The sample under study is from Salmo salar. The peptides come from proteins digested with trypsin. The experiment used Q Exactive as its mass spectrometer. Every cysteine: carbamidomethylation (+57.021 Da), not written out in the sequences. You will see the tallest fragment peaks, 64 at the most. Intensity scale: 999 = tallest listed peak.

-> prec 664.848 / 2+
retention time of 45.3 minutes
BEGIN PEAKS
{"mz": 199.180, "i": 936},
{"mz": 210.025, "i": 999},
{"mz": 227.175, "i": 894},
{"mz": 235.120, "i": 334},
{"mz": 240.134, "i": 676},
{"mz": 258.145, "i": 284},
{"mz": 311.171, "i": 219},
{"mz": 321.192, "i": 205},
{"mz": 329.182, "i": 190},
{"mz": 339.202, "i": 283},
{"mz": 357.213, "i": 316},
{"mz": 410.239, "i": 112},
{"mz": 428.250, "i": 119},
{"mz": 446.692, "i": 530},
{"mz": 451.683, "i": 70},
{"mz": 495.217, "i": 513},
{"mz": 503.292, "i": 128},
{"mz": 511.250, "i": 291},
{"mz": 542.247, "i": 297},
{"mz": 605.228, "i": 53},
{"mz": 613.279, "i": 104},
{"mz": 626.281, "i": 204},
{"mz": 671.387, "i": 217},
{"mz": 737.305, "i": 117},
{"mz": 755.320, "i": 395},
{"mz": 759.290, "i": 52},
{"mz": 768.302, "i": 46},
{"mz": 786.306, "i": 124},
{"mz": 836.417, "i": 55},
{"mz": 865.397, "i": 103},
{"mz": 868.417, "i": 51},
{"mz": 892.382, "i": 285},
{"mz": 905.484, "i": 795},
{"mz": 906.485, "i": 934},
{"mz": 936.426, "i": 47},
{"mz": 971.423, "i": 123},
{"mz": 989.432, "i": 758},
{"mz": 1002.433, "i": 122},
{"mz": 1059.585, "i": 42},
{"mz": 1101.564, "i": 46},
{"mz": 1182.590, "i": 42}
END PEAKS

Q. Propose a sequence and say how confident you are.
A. IIIPHEDGSYGK [0.99]

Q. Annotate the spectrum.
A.
mz,ion
199.180,a2
227.175,b2
235.120,PH internal
446.692,y8++
495.217,y9++
511.250,y5
626.281,y6
737.305,y7-H2O
755.320,y7
892.382,y8
971.423,y9-H2O
989.432,y9
1182.590,b11